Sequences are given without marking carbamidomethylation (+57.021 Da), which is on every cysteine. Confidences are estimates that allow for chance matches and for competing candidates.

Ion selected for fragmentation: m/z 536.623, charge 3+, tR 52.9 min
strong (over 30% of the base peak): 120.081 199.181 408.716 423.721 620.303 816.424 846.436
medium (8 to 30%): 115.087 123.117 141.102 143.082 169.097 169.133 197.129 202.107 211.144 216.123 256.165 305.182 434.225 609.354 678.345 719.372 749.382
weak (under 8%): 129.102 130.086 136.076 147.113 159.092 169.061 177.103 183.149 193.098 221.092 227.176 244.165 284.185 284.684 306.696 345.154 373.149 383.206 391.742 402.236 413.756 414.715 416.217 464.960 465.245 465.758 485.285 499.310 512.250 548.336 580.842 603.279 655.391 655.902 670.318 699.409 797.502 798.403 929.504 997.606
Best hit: EGGFGYSIVRPGQIK
Certainty: probable
Modifications: none
Calculated mass: 1606.8467 Da
Explained intensity: 12%
Backbone bonds with an ion: 5 of 14
From protein: Dihydroflavonol-4-reductase (Esi_0017_0193, D7FMQ6)
Protein positions: 236-250
Species: Ectocarpus siliculosus
Neutral mass: 1606.847 Da
Order taken from the database: E1-F4, S7-I8, V9-I14
Annotated peaks: 120.081 = F immonium, 129.102 = y1-H2O, 130.086 = y1-NH3, 136.076 = Y immonium, 147.113 = y1, 169.061 = b2-H2O, 373.149 = b4-H2O, 499.310 = y9++, 580.842 = y10++, 609.354 = y11++, 797.502 = y7, 997.606 = y9
Likely interfering peptide: AALPVWEGTK [z=2] - 143.082 = b2, 256.165 = b3, 305.182 = y3, 434.225 = y4, 620.303 = y5, 719.372 = y6, 816.424 = y7, 929.504 = y8

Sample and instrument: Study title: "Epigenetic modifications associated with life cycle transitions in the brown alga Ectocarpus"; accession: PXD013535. Source organism: Ectocarpus siliculosus. Sample details: strain: Ec32; material: histones from isolated nuclei; extract: acid-extracted histones, SDS-PAGE gel band, protease digest. Protein cleavage by trypsin. Mass spectrometer: Q Exactive HF-X. Fragmentation method: HCD.